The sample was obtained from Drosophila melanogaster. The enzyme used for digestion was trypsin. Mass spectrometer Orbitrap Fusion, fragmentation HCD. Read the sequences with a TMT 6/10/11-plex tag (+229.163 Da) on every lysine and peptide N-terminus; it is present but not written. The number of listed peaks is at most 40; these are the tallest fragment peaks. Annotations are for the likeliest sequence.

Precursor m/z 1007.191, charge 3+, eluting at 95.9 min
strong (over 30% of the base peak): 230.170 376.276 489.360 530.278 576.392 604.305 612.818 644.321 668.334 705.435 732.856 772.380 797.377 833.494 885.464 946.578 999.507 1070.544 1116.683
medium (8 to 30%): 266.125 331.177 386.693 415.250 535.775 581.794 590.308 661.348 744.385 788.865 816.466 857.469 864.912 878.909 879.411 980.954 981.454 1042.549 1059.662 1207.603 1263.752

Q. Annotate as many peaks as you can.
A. {"y1+ +K": 376.276, "y2+ +I": 489.360, "y3+ +S": 576.392, "y4+ +E": 705.435, "y5+ +Q": 833.494, "y6+ +L": 946.578, "y7+ +L": 1059.662, "y8+ +G": 1116.683, "y9+ +F": 1263.752, "b3+ +GGA": 415.250, "b4+ +D": 530.278, "b5+ +N": 644.321, "b6+ +Q": 772.380, "b7+ +L": 885.464, "b8+ +N": 999.507, "b9+ +A": 1070.544, "b10+ +H": 1207.603, "b10++": 604.305, "b11++ +Q": 668.334, "b12++ +E": 732.856, "b13++ +E": 797.377, "b14++ +Y": 878.909, "b16++ +FG": 980.954, "y5-NH3+": 816.466, "b13-NH3++": 788.865, "a6+": 744.385, "a7+": 857.469, "a9+": 1042.549, "internal HQ": 266.125, "intact tag": 230.170, "b14++ iso1": 879.411, "b16++ iso1": 981.454}

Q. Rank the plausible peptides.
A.
1. GGADNQLNAHQEEYFGLLQESIK (high)

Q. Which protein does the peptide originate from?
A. Transient receptor potential cation channel protein painless (pain, Q9W0Y6), residues 248 to 270.